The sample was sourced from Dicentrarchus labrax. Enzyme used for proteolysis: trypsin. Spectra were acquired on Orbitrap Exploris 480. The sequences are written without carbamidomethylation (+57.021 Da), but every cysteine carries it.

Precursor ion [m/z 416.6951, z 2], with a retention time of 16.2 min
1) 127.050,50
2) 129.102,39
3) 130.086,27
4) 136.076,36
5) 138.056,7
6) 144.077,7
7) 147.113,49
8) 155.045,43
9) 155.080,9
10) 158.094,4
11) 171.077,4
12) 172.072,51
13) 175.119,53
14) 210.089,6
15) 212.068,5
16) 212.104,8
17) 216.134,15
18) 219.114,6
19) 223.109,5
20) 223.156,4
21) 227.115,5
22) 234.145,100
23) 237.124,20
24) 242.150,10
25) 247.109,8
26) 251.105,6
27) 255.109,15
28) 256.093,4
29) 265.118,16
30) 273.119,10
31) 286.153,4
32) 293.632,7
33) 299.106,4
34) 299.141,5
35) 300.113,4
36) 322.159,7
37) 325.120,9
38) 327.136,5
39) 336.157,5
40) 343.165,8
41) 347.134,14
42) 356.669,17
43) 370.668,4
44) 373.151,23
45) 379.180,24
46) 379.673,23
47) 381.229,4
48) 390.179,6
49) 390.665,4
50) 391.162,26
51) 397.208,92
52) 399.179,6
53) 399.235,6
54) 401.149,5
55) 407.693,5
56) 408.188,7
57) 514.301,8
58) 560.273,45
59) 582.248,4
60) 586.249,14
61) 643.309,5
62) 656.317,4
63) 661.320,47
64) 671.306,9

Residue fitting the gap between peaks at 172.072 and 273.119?
Delta = 101.047; match: threonine (T) (residue mass 101.048).

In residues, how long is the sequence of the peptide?
Residue count: 7.

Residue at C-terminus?
K = lysine.

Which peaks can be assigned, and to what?
234.15 = y2+, 397.21 = y3+, 172.07 = b2+, 147.11 = y1+, 661.32 = y5+, 560.27 = y4+, 155.05 = b2-NH3+, 129.10 = y1-H2O+, 136.08 = Imm-Y, 130.09 = y1-NH3+, 379.18 = y6-H2O++, 379.67 = y6-NH3++, 237.12 = TY-CO internal, 265.12 = TY internal, 216.13 = y2-H2O+, 255.11 = b3-H2O+, 273.12 = b3+, 247.11 = TY-H2O internal, 144.08 = a2+, 322.16 = y5-H2O++, 251.11 = YS internal, 643.31 = y5-H2O+, 299.14 = YY-CO internal, 223.11 = YS-CO internal, 407.69 = p-H2O++, 327.14 = YY internal, 256.09 = b3-NH3+

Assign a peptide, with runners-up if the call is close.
{"GNTYYSK": "confident, 99%"}

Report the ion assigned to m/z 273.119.
It is b3+ at m/z 273.119: the first 3 residues (GNT), charge 1+.

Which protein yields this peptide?
Alpha-2-macroglobulin (A0A8P4K7D0), residues 103 to 109 (other genes whose proteins hold it: 8).